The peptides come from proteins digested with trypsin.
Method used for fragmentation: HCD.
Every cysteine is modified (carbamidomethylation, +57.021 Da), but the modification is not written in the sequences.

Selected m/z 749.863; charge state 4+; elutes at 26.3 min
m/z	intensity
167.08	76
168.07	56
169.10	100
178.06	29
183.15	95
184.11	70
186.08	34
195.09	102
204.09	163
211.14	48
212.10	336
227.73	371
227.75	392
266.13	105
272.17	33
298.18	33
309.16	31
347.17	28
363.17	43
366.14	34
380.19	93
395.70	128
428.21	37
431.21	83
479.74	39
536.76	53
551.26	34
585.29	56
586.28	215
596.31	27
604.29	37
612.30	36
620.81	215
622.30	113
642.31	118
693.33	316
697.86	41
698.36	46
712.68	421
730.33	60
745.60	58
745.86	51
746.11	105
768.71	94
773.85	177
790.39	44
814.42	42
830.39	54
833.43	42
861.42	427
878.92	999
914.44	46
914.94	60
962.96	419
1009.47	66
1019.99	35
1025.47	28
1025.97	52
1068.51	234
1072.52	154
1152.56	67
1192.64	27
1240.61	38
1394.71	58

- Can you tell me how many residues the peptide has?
  The peptide has 29 residues.

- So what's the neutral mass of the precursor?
  It is 2995.423 Da, since (m/z − 1.00728) × 4 gives that value.

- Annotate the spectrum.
  169.10 is int(AP), 183.15 is int(PL-CO), 184.11 is int(PN-CO), 195.09 is b2, 211.14 is int(PL), 212.10 is int(PN), 266.13 is b3, 272.17 is y2, 298.18 is int(PLS), 309.16 is int(PNP), 347.17 is b8^2, 380.19 is int(PAPN), 395.70 is b9^2, 428.21 is int(PSTAA), 431.21 is b10^2, 479.74 is b11^2, 536.76 is b12^2, 551.26 is b6, 585.29 is b13^2, 586.28 is y15^3, 604.29 is b7-H2O, 612.30 is b14-NH3^2, 620.81 is b14^2, 622.30 is b7, 642.31 is y17^3, 693.33 is b8, 712.68 is y19^3, 730.33 is y12^2, 745.60 is p-NH3^4, 745.86 is p-NH3^4 isotope, 746.11 is p-NH3^4 2nd isotope, 768.71 is y21^3, 773.85 is y13^2, 790.39 is b9, 814.42 is y6, 830.39 is y14^2, 833.43 is a10, 861.42 is b10, 878.92 is y15^2, 914.44 is y16^2, 914.94 is y16^2 isotope, 962.96 is y17^2, 1009.47 is y8-NH3, 1019.99 is y18^2, 1068.51 is y19^2, 1072.52 is b12, 1152.56 is y21^2, 1240.61 is b14

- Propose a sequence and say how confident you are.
  GHAPSTAAPAPNPAPLSSSMQPDEERQPR 0.99

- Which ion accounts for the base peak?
  It is y15^2 at m/z 878.92: the last 15 residues (PLSSSMQPDEERQPR), charge 2+.

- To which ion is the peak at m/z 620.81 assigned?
  m/z 620.81 is labelled b14^2, which refers to the first 14 residues (GHAPSTAAPAPNPA), charge 2+.